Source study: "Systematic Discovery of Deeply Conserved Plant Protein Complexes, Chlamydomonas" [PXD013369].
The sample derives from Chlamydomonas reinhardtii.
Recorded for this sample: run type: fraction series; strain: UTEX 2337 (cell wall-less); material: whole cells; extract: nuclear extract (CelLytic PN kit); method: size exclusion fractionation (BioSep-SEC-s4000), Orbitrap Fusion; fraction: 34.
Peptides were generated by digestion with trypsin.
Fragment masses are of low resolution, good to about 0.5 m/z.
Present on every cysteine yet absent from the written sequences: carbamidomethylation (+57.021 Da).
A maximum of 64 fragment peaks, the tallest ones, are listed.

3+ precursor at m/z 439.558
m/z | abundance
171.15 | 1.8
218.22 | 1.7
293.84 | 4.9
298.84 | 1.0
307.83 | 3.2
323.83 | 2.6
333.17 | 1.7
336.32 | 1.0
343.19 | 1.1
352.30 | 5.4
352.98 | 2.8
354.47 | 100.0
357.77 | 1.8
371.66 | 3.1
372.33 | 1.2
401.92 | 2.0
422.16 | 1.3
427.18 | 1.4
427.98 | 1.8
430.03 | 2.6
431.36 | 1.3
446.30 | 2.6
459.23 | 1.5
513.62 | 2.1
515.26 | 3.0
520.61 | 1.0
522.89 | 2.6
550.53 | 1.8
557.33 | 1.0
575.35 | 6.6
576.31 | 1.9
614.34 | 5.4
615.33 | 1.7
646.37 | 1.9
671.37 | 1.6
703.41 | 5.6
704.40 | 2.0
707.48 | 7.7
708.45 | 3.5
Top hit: GKAEEVGAELDAK
How sure: near certain, 99%
Intensity explained: 23%
Backbone bonds with an ion: 5 of 12
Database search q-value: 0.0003
Protein's organism: Chlamydomonas reinhardtii
Neutral mass: 1315.652 Da
Order not fixed by the main ion series: G1-E5, L10-K13
Fragment ions:
b6^2: 307.83
y6^2: 323.83
y7^2: 352.30
b8^2: 371.66
y8^2: 401.92
y4: 446.30
b5: 515.26
y5: 575.35
y5 iso1: 576.31
b6: 614.34
b6 iso1: 615.33
y7: 703.41
y7 iso1: 704.40